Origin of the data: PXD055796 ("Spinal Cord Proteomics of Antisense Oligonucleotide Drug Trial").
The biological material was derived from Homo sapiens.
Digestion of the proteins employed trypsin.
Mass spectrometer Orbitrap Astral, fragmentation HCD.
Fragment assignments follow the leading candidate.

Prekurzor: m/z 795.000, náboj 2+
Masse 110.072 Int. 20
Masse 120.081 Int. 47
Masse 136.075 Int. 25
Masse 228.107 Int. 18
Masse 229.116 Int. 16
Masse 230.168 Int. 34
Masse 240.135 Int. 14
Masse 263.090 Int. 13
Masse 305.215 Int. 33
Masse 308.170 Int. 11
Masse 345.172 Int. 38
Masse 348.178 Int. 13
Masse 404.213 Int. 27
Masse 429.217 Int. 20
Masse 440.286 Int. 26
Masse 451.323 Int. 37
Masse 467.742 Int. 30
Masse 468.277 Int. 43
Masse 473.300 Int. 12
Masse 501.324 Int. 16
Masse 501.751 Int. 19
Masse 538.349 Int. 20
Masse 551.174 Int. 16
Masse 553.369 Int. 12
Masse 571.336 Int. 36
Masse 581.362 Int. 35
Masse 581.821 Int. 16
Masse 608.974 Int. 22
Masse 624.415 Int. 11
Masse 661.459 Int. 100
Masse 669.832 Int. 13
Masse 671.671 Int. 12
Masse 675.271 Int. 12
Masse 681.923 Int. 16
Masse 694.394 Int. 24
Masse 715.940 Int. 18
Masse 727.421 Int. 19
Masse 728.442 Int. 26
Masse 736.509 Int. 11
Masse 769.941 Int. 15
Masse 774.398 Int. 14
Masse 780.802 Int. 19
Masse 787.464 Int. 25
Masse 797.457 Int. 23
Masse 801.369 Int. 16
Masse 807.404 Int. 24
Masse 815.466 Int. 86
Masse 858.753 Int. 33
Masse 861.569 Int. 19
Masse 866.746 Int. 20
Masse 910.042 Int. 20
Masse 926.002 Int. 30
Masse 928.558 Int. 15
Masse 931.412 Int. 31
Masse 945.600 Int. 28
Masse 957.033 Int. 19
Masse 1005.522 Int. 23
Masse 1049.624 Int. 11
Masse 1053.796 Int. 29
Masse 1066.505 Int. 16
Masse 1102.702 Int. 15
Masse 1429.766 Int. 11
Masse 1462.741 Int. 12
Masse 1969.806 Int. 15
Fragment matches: y1 451.323, y3 661.459, y5 861.569, b1 468.277, b2 581.362, b3 728.442, b4 815.466, b5 928.558, b4-H2O 797.457, a1 440.286, a2 553.369, imm. F 120.081, imm. Y 136.075, whole tag 305.215
Match: [+304.2071]-YLFSLPIK[+304.2071] (0.98)
Mods: a TMTpro tag on the N-terminus and a TMTpro tag on K8
Elemental formula: C66[13C]14H127N11[15N]4O17
Bond coverage: 6 of 7
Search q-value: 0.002
Protein match: Small ribosomal subunit protein uS5 (RPS2, P15880)
Position in protein: 82-89
Species: Homo sapiens
Stretches of unproven order: P6-I7